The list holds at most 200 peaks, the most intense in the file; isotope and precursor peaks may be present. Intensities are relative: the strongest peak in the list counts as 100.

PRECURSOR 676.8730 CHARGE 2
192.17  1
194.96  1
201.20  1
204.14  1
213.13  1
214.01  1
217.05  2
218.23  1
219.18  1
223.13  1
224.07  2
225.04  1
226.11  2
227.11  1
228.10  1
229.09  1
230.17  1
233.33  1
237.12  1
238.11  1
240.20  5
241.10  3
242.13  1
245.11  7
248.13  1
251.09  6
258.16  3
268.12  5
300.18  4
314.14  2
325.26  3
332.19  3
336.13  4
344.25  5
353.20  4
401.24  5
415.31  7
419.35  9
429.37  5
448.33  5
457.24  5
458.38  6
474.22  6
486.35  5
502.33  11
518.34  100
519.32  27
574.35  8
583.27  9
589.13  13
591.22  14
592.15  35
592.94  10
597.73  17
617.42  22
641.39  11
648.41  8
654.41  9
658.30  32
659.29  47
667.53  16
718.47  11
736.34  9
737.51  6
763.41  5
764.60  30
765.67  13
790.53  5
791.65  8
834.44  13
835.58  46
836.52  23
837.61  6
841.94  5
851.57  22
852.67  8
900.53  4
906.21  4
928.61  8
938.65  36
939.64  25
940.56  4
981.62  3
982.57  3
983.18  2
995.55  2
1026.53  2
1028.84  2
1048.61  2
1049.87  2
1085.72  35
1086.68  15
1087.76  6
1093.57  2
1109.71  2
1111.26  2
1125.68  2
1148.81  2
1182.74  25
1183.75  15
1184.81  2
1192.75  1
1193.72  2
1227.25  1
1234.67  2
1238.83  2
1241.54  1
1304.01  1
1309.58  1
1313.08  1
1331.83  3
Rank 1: [Carbamidomethyl]-LPFSSFVPVFR [85%]
Molecular formula: C67H97N15O15; Error: +1.9 ppm; Share of listed intensity explained: 57%; Bonds covered: 7 of 10; Measured neutral mass: 1351.731 Da
Peak annotations: 240.20: a2; 268.12: b2; 415.31: b3; 474.22: a4; 502.33: b4; 518.34: y4; 519.32: y4 M+1; 592.15: y10^2+; 617.42: y5; 718.47: b6-H2O; 736.34: b6; 764.60: y6; 765.67: y6 M+1; 834.44: y7-NH3; 835.58: b7; 836.52: b7 M+1; 851.57: y7; 852.67: y7 M+1; 938.65: y8; 939.64: y8 M+1; 1085.72: y9; 1086.68: y9 M+1; 1182.74: y10; 1183.75: y10 M+1

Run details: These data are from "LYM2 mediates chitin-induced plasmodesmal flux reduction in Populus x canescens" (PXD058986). In terms of species, the sample is from Populus tremula x Populus alba. Experimental condition: strain: INRA 717-1B4; material: leaf; extract: chitin bead affinity pull-down, SDS-PAGE gel slice in-gel tryptic digest. The peptides result from digestion with trypsin. The experiment used LTQ Orbitrap Velos as its mass spectrometer. Fragment tolerance: 0.5 m/z.